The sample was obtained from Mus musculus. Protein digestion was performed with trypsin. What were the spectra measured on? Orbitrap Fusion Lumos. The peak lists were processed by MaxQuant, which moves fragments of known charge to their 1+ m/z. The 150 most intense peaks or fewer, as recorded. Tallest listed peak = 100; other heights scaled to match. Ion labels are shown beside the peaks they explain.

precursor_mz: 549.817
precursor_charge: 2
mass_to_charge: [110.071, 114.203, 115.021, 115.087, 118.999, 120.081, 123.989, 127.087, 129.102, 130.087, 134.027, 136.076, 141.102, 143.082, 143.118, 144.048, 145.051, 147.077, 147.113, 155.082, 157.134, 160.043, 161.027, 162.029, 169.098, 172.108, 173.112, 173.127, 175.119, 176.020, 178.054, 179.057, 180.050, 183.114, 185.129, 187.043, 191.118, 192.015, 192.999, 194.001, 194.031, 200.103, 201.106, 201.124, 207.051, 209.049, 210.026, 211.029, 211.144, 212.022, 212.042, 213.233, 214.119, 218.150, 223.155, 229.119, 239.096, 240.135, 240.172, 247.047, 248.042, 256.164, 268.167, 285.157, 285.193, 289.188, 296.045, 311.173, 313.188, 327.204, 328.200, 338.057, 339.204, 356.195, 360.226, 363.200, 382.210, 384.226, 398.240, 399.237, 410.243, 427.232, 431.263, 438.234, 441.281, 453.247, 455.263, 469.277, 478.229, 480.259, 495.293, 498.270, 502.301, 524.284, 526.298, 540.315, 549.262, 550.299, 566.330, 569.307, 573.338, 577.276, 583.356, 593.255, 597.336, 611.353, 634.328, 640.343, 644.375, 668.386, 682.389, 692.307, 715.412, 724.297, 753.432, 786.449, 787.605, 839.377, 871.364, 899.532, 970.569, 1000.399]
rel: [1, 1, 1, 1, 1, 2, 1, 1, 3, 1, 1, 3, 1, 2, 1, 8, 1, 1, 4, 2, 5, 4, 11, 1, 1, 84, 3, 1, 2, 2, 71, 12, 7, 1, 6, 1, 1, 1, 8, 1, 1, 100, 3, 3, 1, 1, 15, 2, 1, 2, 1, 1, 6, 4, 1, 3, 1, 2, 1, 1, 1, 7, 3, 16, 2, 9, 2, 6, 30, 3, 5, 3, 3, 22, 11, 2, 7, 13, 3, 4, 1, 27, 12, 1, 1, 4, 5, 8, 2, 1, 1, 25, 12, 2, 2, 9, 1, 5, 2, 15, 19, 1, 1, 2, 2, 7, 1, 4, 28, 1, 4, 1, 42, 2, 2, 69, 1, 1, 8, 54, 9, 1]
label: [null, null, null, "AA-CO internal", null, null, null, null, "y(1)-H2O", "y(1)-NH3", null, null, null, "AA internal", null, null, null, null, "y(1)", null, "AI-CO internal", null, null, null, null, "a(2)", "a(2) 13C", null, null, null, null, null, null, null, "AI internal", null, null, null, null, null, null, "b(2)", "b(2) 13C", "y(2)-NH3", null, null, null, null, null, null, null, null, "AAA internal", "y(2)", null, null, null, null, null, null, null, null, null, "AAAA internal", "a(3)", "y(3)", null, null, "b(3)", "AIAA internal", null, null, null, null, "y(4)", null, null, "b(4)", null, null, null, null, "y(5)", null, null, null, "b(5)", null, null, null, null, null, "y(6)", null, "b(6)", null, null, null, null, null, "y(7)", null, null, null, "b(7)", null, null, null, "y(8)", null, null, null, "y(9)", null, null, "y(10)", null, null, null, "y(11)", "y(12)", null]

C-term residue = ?
It is lysine (K).

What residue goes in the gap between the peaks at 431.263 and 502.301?
Observed difference: 71.038. Matching residue: alanine (A). Residue mass: 71.037.

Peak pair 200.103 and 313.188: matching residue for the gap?
gap=113.085; residue=leucine or isoleucine (L/I); residue mass=113.084

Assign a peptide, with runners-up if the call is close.
(cam)-AAIAAAAAAAAAK
Confidence in the match: highly likely